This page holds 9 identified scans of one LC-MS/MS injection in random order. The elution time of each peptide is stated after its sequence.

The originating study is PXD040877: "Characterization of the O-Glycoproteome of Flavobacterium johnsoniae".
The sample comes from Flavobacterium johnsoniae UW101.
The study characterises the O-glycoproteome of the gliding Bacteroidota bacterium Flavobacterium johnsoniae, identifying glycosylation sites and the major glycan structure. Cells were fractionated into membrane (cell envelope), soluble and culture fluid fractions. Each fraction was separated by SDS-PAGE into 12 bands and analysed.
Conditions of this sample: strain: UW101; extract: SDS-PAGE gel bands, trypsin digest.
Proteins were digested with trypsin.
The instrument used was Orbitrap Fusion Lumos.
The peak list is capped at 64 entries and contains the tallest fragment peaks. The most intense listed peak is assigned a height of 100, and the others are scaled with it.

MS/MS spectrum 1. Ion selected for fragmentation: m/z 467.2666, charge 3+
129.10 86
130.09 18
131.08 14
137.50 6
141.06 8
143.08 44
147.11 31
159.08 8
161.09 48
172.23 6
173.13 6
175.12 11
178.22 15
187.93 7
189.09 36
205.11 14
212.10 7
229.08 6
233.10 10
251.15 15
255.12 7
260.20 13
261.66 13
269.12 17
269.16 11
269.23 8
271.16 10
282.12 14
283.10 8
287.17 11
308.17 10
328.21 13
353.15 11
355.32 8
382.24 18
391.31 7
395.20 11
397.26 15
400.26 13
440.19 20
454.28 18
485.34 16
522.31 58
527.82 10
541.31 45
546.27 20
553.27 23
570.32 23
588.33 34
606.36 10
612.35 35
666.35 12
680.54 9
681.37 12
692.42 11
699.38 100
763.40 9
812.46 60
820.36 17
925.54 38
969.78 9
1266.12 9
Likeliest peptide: STGTKLISASGHIK
Estimated confidence: 0.99
Fragment matches: 699.38: y7 | 129.10: y1-H2O | 812.46: y8 | 161.09: a2 | 541.31: y5 | 925.54: y9 | 189.09: b2 | 612.35: y6 | 588.33: b6 | 147.11: y1 | 570.32: b6-H2O | 130.09: y1-NH3 | 454.28: y4 | 397.26: y3 | 251.15: internal HI | 131.08: internal TG-CO | 282.12: internal SGH | 260.20: y2 | 400.26: internal GTKL | 681.37: y7-H2O | 287.17: internal GTK | 269.16: internal GTK-H2O | 395.20: internal SGHI | 353.15: internal ASGH | 271.16: y5++ | 606.36: y12++ | 308.17: internal GHI | 159.08: internal TG | 141.06: internal TG-H2O
RT (min): 23.7

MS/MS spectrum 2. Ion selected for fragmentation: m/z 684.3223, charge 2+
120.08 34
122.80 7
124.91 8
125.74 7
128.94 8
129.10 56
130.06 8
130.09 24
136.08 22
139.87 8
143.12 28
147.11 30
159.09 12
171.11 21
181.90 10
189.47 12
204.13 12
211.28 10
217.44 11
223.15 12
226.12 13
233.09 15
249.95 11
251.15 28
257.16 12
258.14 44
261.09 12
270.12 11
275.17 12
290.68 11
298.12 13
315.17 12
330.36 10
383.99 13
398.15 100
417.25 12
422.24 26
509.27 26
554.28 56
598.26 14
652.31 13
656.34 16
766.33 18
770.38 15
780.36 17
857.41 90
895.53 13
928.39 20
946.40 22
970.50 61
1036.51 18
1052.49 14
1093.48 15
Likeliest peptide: MEHLSNFSFQK
Estimated confidence: 0.99
Fragment matches: 398.15: b3 | 857.41: y7 | 970.50: y8 | 129.10: y1-H2O | 554.28: y9++ | 258.14: y2-NH3 | 120.08: immonium F | 147.11: y1 | 251.15: internal HL | 509.27: y4 | 422.24: y3 | 130.09: y1-NH3 | 946.40: b8 | 928.39: b8-H2O | 656.34: y5 | 233.09: a2 | 1093.48: b9 | 770.38: y6 | 598.26: b5 | 223.15: internal HL-CO | 261.09: b2 | 257.16: y2-H2O | 315.17: internal LSN | 275.17: y2
RT (min): 30.7

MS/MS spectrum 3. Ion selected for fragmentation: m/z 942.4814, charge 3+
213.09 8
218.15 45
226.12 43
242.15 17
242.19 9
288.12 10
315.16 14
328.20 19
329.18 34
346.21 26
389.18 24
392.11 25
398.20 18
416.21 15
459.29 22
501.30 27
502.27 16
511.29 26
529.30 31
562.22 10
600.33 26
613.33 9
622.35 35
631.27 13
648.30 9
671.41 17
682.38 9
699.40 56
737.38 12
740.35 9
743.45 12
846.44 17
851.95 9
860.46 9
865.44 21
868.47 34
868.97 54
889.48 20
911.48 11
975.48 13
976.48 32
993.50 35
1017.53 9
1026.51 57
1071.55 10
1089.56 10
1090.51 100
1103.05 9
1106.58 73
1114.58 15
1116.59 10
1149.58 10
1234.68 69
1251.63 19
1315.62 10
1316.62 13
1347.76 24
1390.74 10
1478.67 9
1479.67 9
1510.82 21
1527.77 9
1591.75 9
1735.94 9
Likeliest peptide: KGETIAVM(+15.99)EDPQYIKLQQDYLQAK
Estimated confidence: 0.99
Fragment matches: 1090.51: b10 | 1106.58: y9 | 1234.68: y10 | 1026.51: b10-CH4SO | 699.40: b7 | 868.97: y14++ isotope | 218.15: y2 | 226.12: internal PQ | 622.35: y5 | 993.50: y8 | 329.18: y3-NH3 | 868.47: y14++ | 976.48: y8-NH3 | 529.30: b5 | 501.30: a5 | 346.21: y3 | 511.29: b5-H2O | 600.33: b6 | 392.11: internal M(+15.99)ED | 1347.76: y11 | 389.18: internal PQY | 459.29: y4 | 1510.82: y12 | 865.44: y7 | 328.20: y3-H2O | 398.20: b4-H2O | 846.44: b8 | 242.15: internal LQ | 671.41: a7 | 502.27: internal PQYI | 416.21: b4 | 315.16: b3 | 975.48: b9 | 1316.62: b12 isotope | 737.38: y6 | 743.45: internal PQYIKL | 911.48: b9-CH4SO | 1315.62: b12 | 288.12: internal GET | 1089.56: y9-NH3 | 1479.67: b13 isotope | 682.38: b7-NH3 | 242.19: internal IK | 1735.94: y14 | 1527.77: b14-CH4SO | 1478.67: b13 | 1591.75: b14 | 213.09: internal DP
RT (min): 36.9

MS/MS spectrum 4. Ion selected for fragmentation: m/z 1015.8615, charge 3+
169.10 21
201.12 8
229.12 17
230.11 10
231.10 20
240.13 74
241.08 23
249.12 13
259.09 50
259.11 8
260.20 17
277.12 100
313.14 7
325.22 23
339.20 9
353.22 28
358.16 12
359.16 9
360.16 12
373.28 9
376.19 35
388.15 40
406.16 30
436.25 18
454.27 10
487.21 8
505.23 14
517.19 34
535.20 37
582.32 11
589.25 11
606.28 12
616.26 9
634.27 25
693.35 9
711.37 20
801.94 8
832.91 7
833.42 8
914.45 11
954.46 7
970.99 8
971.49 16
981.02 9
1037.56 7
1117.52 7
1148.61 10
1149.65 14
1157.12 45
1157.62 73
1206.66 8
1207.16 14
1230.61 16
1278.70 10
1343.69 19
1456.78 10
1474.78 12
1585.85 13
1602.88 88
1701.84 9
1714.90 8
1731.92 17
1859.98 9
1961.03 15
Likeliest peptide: EEFEVVPAALTQEPNIENRTEYLLLK
Estimated confidence: 0.99
Fragment matches: 277.12: internal EF | 1602.88: y13 | 240.13: internal PAA | 1157.62: y20++ isotope | 259.09: b2 | 1157.12: y20++ | 388.15: b3-H2O | 535.20: b4 | 376.19: internal FEV | 517.19: b4-H2O | 406.16: b3 | 353.22: internal PAAL | 634.27: b5 | 241.08: b2-H2O | 169.10: internal PA | 231.10: a2 | 260.20: y2 | 1731.92: y14 | 229.12: internal EV | 1961.03: y16 | 1149.65: y9 | 505.23: internal EFEV | 1207.16: y21++ isotope | 249.12: internal EF-CO | 1585.85: y13-NH3 | 606.28: a5 | 582.32: internal PAALTQ | 230.11: internal TQ | 454.27: internal PAALT | 1278.70: y10 | 1148.61: y20-NH3++ | 359.16: internal TQE | 373.28: y3 | 981.02: y16++ | 339.20: internal VPAA | 616.26: b5-H2O | 1859.98: y15 | 259.11: internal EF-H2O | 1714.90: y14-NH3 | 801.94: y13++ | 1206.66: y21++ | 201.12: internal EV-CO | 954.46: b9-H2O | 1037.56: y17++
RT (min): 49.4

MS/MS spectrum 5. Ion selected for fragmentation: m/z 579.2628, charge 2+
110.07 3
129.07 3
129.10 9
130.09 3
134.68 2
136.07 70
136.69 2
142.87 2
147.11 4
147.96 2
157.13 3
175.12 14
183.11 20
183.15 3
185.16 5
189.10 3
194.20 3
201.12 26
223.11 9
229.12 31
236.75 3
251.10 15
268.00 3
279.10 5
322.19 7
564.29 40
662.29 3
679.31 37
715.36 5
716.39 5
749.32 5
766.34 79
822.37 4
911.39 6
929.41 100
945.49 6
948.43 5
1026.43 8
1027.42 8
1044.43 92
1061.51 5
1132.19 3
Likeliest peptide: IDYSDNQFR
Estimated confidence: 0.99
Fragment matches: 929.41: y7 | 1044.43: y8 | 766.34: y6 | 136.07: immonium Y | 564.29: y4 | 679.31: y5 | 229.12: b2 | 201.12: a2 | 251.10: internal YS | 175.12: y1 | 223.11: internal YS-CO | 1026.43: y8-H2O | 1027.42: y8-NH3 | 322.19: y2 | 911.39: y7-H2O | 279.10: internal DY | 749.32: y6-NH3 | 662.29: y5-NH3
RT (min): 29.6

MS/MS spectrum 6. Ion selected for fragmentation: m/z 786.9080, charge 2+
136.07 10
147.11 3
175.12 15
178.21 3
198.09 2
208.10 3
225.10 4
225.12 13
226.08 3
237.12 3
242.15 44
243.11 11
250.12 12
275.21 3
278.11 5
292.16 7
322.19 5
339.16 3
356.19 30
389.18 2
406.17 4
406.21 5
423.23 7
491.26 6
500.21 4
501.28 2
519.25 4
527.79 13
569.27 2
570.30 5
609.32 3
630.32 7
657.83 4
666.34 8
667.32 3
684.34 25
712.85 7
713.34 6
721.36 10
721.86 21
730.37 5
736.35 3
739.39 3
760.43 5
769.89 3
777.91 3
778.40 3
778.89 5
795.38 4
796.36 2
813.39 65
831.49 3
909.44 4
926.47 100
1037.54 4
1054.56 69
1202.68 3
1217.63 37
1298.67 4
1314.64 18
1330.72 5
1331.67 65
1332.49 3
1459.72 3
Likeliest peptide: IQNYKIENFTFR
Estimated confidence: 0.99
Fragment matches: 926.47: y7 | 1054.56: y8 | 1331.67: y10 | 813.39: y6 | 242.15: b2 | 1217.63: y9 | 356.19: b3 | 684.34: y5 | 721.86: y11-NH3++ | 1314.64: y10-NH3 | 175.12: y1 | 527.79: y8++ | 225.12: b2-NH3 | 250.12: internal NY-CO | 243.11: internal QN | 721.36: y11-H2O++ | 136.07: immonium Y | 666.34: y10++ | 292.16: internal YK | 423.23: y3 | 630.32: b5-NH3 | 491.26: a4 | 760.43: b6 | 778.89: parent-NH3++ isotope | 570.30: y4 | 322.19: y2 | 730.37: y11++ | 278.11: internal NY | 406.21: y3-NH3 | 1037.54: y8-NH3 | 519.25: b4 | 657.83: y10-NH3++ | 795.38: y6-H2O | 909.44: y7-NH3 | 406.17: internal QNY | 1459.72: y11 | 778.40: parent-NH3++ | 777.91: parent-H2O++ | 339.16: b3-NH3 | 667.32: y5-NH3 | 609.32: y9++ | 796.36: y6-NH3
RT (min): 34.9

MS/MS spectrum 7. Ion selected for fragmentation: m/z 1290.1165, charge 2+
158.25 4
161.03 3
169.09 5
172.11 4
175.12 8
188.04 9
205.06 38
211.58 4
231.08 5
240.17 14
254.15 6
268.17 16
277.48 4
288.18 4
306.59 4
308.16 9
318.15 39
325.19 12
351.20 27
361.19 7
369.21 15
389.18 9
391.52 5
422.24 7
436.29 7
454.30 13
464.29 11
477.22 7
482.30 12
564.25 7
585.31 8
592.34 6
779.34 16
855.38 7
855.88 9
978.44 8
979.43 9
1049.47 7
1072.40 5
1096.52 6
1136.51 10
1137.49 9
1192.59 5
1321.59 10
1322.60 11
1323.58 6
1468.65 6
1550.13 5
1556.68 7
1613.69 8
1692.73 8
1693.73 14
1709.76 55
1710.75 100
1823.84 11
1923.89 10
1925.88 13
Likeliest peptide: GM(+15.99)LAPGITLPGSFGQSAAQTNSGNMR
Estimated confidence: 0.99
Fragment matches: 1710.75: y17 isotope | 1709.76: y17 | 318.15: b3 | 205.06: b2 | 779.34: y7 | 268.17: internal PGI | 369.21: internal PGIT | 1693.73: y17-NH3 isotope | 482.30: internal PGITL | 325.19: b4-CH4SO | 1322.60: y13 isotope | 1321.59: y13 | 1136.51: y11 | 1923.89: y19 | 855.88: y17++ isotope | 389.18: b4 | 978.44: y9 | 175.12: y1 | 1692.73: y17-NH3 | 855.38: y17++ | 361.19: a4 | 564.25: y5 | 422.24: b5-CH4SO | 1049.47: y10 | 477.22: y4 | 254.15: b3-CH4SO | 1468.65: y14 | 592.34: b7-CH4SO
RT (min): 44.3

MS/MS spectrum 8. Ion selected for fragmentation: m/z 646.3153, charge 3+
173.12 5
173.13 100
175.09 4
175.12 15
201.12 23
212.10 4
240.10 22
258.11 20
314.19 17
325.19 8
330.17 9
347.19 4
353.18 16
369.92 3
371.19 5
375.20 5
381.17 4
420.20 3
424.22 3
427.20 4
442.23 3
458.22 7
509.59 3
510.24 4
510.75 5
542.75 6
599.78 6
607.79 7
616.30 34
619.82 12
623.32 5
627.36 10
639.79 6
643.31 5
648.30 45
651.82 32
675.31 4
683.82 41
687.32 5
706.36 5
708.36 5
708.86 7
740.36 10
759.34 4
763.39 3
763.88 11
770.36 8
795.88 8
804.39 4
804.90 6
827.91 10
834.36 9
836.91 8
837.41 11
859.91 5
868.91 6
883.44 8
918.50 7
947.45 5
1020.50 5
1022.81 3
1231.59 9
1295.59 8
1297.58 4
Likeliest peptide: SIEQIAPNHIM(+15.99)IM(+15.99)HDR
Estimated confidence: 0.99
Fragment matches: 173.13: a2 | 648.30: y10++ | 683.82: y11++ | 616.30: y10-CH4SO++ | 651.82: y11-CH4SO++ | 201.12: b2 | 240.10: internal EQ-H2O | 258.11: internal EQ | 353.18: internal IEQ-H2O | 175.12: y1 | 837.41: y14-CH4SO++ isotope | 740.36: y12++ | 1231.59: y10-CH4SO | 834.36: y6 | 330.17: b3 | 836.91: y14-CH4SO++ | 770.36: y6-CH4SO | 795.88: y13-NH3++ | 883.44: y7-CH4SO | 1295.59: y10 | 458.22: b4 | 708.86: y12-CH4SO++ isotope | 542.75: y8++ | 868.91: y14++ | 599.78: y9++ | 639.79: y10-NH3++ | 687.32: y5 | 371.19: internal IEQ | 1020.50: y8-CH4SO | 859.91: y14-H2O++ | 510.75: y8-CH4SO++ | 708.36: y12-CH4SO++ | 947.45: y7 | 675.31: y11-NH3++ | 804.39: y13++ | 212.10: internal PN | 510.24: y4-CH4SO | 427.20: y3 | 442.23: internal EQIA | 420.20: internal APNH
RT (min): 28.7

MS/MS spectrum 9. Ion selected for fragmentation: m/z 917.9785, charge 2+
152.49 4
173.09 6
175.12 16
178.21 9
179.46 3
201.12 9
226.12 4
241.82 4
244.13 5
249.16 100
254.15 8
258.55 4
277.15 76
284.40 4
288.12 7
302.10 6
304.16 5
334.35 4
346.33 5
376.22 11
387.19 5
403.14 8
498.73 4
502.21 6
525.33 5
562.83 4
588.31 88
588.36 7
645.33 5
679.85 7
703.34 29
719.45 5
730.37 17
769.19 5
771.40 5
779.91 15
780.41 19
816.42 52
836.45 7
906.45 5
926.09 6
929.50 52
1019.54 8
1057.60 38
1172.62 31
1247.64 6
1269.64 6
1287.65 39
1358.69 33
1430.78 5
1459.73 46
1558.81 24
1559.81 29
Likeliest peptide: YIVTADDKLIDGQVER
Estimated confidence: 0.99
Fragment matches: 249.16: a2 | 588.31: y5 | 277.15: b2 | 929.50: y8 | 816.42: y7 | 1459.73: y13 | 1287.65: y11 | 1057.60: y9 | 1358.69: y12 | 1172.62: y10 | 703.34: y6 | 1559.81: y14 isotope | 1558.81: y14 | 780.41: y14++ isotope | 730.37: y13++ | 175.12: y1 | 779.91: y14++ | 376.22: b3 | 201.12: internal VT | 1019.54: b9 | 403.14: internal TADD | 679.85: y12++ | 288.12: internal TAD | 836.45: y15++ | 1269.64: y11-H2O | 173.09: internal TA | 1247.64: b11 | 302.10: internal ADD | 645.33: b6-H2O | 304.16: y2 | 387.19: internal VTAD | 906.45: b8 | 244.13: internal DK
RT (min): 34.8